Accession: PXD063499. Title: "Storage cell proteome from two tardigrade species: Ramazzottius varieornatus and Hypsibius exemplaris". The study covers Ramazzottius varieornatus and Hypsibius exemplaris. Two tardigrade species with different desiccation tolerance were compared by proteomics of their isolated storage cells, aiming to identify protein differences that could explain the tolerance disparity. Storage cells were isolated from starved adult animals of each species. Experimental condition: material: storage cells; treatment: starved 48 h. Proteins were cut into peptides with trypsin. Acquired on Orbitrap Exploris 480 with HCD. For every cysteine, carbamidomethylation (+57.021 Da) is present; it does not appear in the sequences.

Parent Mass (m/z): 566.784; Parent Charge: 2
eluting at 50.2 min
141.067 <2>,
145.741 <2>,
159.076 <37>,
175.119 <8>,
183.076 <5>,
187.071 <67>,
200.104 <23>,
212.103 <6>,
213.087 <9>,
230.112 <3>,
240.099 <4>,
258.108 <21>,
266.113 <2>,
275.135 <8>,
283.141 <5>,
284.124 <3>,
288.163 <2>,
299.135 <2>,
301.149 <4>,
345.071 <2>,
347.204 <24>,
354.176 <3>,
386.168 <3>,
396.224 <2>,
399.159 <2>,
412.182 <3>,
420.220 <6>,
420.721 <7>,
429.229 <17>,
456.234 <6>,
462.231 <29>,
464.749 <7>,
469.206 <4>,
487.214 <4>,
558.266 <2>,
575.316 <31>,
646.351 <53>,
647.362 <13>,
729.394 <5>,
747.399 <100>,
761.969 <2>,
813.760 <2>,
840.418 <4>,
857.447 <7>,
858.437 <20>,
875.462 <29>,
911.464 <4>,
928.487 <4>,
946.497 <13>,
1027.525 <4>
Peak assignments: 175.12 (y1) | 347.20 (y3) | 462.23 (y4) | 575.32 (y5) | 288.16 (y5++) | 646.35 (y6) | 747.40 (y7) | 875.46 (y8) | 946.50 (y9) | 187.07 (b2) | 258.11 (b3) | 386.17 (b4) | 487.21 (b5) | 729.39 (y7-H2O) | 857.45 (y8-H2O) | 858.44 (y8-NH3) | 429.23 (y8-H2O++) | 928.49 (y9-H2O) | 464.75 (y9-H2O++) | 240.10 (b3-H2O) | 469.21 (b5-H2O) | 159.08 (a2) | 230.11 (a3) | 558.27 (p-NH3++) | 200.10 (int. AQ) | 283.14 (int. AQT-H2O) | 301.15 (int. AQT)
First choice: DAAQTAIDATR (0.99)
PTMs: none
Elemental formula: C45H77N15O19
Theoretical neutral mass: 1131.5520 Da
Explained intensity: 84%
Backbone bonds with an ion: 8 of 10
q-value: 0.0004
Protein: Uncharacterized protein (BV898_09756, A0A1W0WLN1)
Location: 549-559
Observed mass: 1131.553 Da
Residues whose order the peaks leave open: D1-A2, A9-T10